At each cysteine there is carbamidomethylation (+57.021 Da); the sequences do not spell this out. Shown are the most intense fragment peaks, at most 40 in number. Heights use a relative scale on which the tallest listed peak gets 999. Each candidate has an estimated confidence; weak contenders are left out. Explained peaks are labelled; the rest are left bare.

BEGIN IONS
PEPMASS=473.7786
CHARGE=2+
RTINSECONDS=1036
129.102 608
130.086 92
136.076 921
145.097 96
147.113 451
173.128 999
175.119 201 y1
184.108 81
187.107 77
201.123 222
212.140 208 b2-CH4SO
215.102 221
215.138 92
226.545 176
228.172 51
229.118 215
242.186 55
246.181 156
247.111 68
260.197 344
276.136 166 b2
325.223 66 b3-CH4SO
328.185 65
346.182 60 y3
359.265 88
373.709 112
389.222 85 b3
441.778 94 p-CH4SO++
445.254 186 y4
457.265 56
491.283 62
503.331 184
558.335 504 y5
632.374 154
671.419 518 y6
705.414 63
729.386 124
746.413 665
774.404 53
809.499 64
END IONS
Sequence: M[Oxidation]KIIVNGR (very high)
Modified residues: oxidation on M1 | Chemical formula: C40H75N13O11S | Calculated mass: 945.5430 Da | Precursor mass error: -0.3 ppm | Intensity explained: 24% | Bond coverage: 5 of 7 | Organism: Fervidobacterium pennivorans

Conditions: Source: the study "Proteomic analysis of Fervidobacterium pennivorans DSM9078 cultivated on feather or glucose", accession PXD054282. Organism(s): Fervidobacterium pennivorans DSM 9078. Recorded for this sample: strain: DSM 9078; genome: CP003260. Digestion enzyme: trypsin. MS instrument: Orbitrap Exploris 480.